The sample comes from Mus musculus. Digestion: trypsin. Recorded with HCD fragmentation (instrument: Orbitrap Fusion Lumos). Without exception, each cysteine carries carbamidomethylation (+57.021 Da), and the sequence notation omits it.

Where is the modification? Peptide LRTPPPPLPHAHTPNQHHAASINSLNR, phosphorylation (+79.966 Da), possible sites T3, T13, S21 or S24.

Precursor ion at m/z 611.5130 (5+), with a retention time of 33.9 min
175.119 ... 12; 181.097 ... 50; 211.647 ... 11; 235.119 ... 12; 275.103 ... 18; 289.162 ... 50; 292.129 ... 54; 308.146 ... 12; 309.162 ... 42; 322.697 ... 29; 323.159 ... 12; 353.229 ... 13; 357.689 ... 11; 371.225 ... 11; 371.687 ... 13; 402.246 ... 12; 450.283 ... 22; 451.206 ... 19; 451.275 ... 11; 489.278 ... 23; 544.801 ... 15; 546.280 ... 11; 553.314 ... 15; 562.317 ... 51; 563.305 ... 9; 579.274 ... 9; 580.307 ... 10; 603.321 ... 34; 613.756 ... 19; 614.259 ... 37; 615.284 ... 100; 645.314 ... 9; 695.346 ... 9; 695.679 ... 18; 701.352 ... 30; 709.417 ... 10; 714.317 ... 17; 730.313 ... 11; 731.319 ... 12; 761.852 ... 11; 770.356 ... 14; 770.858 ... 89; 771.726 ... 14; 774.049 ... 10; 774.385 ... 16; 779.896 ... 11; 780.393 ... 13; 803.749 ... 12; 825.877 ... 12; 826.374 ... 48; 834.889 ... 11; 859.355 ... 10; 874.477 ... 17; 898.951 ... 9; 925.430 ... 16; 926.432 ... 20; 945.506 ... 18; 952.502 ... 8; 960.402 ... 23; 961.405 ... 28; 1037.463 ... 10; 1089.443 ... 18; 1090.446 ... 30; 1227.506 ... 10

Checked against b6++ at 371.687, b3 at 451.206 and y19+++ at 701.352: T3 fits, no fit for T13. The modification must be on T3, not on S21, to fit b3 at 451.206, y19+++ at 701.352 and y9 at 945.506. The site that agrees with y4 at 489.278, y5 at 603.321 and y19+++ at 701.352 is T3 and not S24. The site is T3, and the peptide is written LRT[+79.9663]PPPPLPHAHTPNQHHAASINSLNR.

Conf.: 0.99
What each peak is: 175.119 [y1], 289.162 [y2], 402.246 [y3], 489.278 [y4], 603.321 [y5], 874.477 [y8], 945.506 [y9], 779.896 [y14++], 898.951 [y16++], 701.352 [y19+++], 803.749 [y22+++], 451.206 [b3], 645.314 [b5], 323.159 [b5++], 371.687 [b6++], 952.502 [b8], 353.229 [b3-H3PO4], 450.283 [b4-H3PO4], 322.697 [b6-H3PO4++], 371.225 [b7-H3PO4++], 780.393 [y14++ isotope]
Further peaks fit a co-eluting peptide: YQLSIHETEDPNDNR (3+), giving 292.129 [b2], 615.284 [y5], 730.313 [y6], 859.355 [y7], 960.402 [y8], 1089.443 [y9]